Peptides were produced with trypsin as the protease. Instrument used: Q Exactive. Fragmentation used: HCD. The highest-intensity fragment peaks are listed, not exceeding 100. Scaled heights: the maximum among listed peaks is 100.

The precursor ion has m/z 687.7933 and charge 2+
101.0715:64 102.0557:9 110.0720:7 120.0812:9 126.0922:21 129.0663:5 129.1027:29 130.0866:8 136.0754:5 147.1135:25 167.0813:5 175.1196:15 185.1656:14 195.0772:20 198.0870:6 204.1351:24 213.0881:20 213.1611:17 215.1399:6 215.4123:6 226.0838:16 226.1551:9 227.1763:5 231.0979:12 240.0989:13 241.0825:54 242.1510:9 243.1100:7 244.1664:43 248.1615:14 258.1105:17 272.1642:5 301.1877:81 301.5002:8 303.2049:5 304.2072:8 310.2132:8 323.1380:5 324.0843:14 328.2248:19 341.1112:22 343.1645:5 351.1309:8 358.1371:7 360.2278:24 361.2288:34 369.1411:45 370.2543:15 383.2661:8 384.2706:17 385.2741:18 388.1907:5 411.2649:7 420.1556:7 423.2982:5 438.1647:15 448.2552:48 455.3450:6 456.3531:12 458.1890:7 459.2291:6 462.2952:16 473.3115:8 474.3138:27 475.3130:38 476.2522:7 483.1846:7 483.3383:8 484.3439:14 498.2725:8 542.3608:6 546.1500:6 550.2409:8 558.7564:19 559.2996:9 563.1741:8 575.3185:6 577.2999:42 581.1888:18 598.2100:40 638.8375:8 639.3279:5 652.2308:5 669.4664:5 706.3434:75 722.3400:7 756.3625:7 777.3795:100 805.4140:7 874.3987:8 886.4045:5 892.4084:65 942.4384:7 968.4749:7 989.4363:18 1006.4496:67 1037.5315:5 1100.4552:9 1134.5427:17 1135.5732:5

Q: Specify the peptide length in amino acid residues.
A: It contains 12 residues.

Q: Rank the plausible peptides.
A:
* (-17.03)-QEQNDAEEFGPK	0.99

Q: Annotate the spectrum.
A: 101.07 imm. Q | 102.06 imm. E | 120.08 imm. F | 129.10 y1-H2O | 130.09 y1-NH3 | 147.11 y1 | 213.09 a2 | 226.16 y2-H2O | 240.10 internal EQ-H2O | 241.08 b2 | 243.11 internal QN | 244.17 y2 | 258.11 internal EQ | 301.19 y3 | 351.13 b3-H2O | 358.14 internal QND | 369.14 b3 | 448.26 y4 | 483.18 b4 | 558.76 y10-H2O^2 | 577.30 y5 | 581.19 b5-NH3 | 598.21 b5 | 706.34 y6 | 777.38 y7 | 874.40 y8-H2O | 892.41 y8 | 1006.45 y9

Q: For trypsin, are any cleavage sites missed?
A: There are none.

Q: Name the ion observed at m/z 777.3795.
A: Assignment for m/z 777.3795: y7, i.e. the last 7 residues (AEEFGPK), charge 1+.